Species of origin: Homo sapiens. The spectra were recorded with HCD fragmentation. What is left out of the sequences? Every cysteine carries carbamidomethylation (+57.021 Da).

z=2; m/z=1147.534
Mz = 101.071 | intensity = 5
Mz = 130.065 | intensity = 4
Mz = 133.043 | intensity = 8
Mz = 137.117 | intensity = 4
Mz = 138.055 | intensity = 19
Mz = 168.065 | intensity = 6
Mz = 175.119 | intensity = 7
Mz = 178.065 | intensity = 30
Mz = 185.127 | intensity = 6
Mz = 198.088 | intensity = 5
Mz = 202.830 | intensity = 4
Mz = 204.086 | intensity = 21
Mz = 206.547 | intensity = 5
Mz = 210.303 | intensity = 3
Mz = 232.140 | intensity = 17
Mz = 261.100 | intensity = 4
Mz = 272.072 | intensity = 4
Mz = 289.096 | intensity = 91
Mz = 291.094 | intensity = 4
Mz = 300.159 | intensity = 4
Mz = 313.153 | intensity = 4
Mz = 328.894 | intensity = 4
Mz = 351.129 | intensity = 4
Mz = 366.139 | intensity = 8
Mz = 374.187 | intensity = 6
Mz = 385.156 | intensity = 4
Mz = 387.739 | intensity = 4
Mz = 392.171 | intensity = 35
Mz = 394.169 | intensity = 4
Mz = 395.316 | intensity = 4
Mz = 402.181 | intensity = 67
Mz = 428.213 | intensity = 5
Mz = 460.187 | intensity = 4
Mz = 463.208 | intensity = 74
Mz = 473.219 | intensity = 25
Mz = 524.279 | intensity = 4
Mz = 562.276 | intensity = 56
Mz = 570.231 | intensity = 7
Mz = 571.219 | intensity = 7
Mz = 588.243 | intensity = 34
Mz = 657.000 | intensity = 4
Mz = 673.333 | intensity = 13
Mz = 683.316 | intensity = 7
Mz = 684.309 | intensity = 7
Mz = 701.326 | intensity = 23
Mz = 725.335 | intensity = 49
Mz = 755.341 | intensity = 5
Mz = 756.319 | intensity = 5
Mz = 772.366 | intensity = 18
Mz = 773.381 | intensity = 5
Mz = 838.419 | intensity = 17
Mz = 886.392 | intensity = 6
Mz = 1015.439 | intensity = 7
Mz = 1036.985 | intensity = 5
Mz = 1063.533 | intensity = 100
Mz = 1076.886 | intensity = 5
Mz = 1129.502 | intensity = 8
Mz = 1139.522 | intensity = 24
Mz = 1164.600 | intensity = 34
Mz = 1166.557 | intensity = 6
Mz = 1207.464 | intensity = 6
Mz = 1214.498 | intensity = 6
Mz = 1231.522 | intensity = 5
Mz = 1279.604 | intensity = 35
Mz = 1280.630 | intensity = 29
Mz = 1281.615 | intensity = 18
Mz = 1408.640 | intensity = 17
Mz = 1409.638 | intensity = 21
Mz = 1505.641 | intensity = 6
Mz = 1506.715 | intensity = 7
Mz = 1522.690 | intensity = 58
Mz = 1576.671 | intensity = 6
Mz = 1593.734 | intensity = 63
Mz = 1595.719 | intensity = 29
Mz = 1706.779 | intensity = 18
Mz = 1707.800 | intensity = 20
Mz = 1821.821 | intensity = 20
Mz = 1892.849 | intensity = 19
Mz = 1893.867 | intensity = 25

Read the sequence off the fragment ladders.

Precursor: m/z 1147.534; charge: 2+; neutral mass: 2293.053 Da.

Reading the y ions from the C-terminus, with water plus a proton (19.018) as the start:
y1 175.119: +156.101 = R
y2 232.140: +57.021 = G
y3 392.171: +160.031 = C(+57.02)
y4 463.208: +71.037 = A
y5 562.276: +99.068 = V
y6 725.335: +163.059 = Y
y7 838.419: +113.084 = L/I
y9 1063.533: +225.114 = a gap consistent with P + Q
y10 1164.600: +101.067 = T
y? 1593.734: +429.134 = a gap of unknown composition
From the final y ion to the full peptide (MH+): 700.33 = a gap of unknown composition

b series, N-terminal end first, starting from the mass of a proton (1.007):
b2 289.096: +288.089 = a gap consistent with C(+57.02) + Q
b3 402.181: +113.085 = L/I
b4 473.219: +71.038 = A
b5 588.243: +115.024 = D
b6 701.326: +113.083 = L/I
b7 772.366: +71.040 = A
b8 886.392: +114.026 = N
b9 1015.439: +129.047 = E
b11 1231.522: +216.083 = a gap consistent with D + T, or E + S

Between the cleavages of b 1015.439 and y 1164.600, by the precursor mass: 115.03 = D

What the steps support is (288.089 Da)LADLANEDT(225.114 Da)LYVACGR; they leave the rest open. Mass does not tell L from I, so L stands for either.

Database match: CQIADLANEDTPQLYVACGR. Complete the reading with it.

C(cam)Q accounts for the 288.089 gap (calc. 288.089).
PQ accounts for the 225.114 gap (calc. 225.111).
Whole peptide: calculated 2293.047 Da, measured 2293.053.

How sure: 99%
Peak identities: Imm-Q (101.071), a1 (133.043), y1 (175.119), internal IA (185.127), y2 (232.140), a2 (261.100), b2-NH3 (272.072), b2 (289.096), a3 (374.187), b3-NH3 (385.156), y3 (392.171), b3 (402.181), internal QIAD (428.213), y4 (463.208), b4 (473.219), y5 (562.276), b5-H2O (570.231), b5-NH3 (571.219), b5 (588.243), a6 (673.333), b6-H2O (683.316), b6-NH3 (684.309), b6 (701.326), y6 (725.335), b7-NH3 (755.341), b7 (772.366), y7 (838.419), b8 (886.392), b9 (1015.439), y9 (1063.533), y10 (1164.600), b11-NH3 (1214.498), b11 (1231.522), y11 (1279.604), y12 (1408.640), y12 isotope (1409.638), y13-NH3 (1505.641), y13 (1522.690), y14 (1593.734), y16 (1821.821), y17 (1892.849), y17 isotope (1893.867)